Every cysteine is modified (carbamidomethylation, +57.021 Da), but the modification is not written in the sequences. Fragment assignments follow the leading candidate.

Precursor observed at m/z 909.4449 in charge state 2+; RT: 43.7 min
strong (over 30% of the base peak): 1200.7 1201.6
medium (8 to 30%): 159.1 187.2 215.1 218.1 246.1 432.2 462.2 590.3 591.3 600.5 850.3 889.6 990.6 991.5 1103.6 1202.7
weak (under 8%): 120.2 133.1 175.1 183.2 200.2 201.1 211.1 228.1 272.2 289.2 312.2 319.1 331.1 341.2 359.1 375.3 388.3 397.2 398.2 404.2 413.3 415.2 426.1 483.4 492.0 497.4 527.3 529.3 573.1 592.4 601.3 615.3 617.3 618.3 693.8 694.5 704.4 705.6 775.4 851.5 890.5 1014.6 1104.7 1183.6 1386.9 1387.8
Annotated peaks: y1 +R 175.1 | y2 +A 246.1 | y3 +E 375.3 | y4 +S 462.2 | y5 +E 591.3 | y6 +I 704.4 | y7 +A 775.4 | y8 +N 889.6 | y9 +T 990.6 | y10 +L 1103.6 | y11 +P 1200.7 | y12 +W 1386.9 | b2 +TL 215.1 | b3 +G 272.2 | b4 +C 432.2 | b5 +W 618.3 | y2-H2O 228.1 | y11-NH3 1183.6 | b4-NH3 415.2 | a2 187.2 | a4 404.2 | a5 590.3 | imm. W 159.1 | y5 isotope 592.4 | y8 isotope 890.5 | y9 isotope 991.5 | y10 isotope 1104.7 | y11 isotope 1201.6 | y12 isotope 1387.8
Peptide call: TLGCWPLTNAIESEAR - high, 99%
Modified residues: only the fixed ones
Calculated mass: 1816.8778 Da
Share of listed intensity explained: 65%
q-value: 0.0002
Protein: Sulfate adenylyltransferase subunit 2 (cysD, P57499)
Position in protein: 248-263
Order not fixed by the main ion series: T1-L2

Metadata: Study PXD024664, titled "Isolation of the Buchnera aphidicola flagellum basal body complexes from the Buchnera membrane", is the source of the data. Origin (species): Buchnera aphidicola str. APS (Acyrthosiphon pisum). Experimental condition: strain: APS (symbiont of Acyrthosiphon pisum); material: Buchnera cells isolated from pea aphids; host: Acyrthosiphon pisum line LSR1, 4th instar. The peptides come from proteins digested with trypsin. The peptides were measured on Orbitrap Fusion. Fragments were measured at unit resolution, so match them within 0.5 m/z.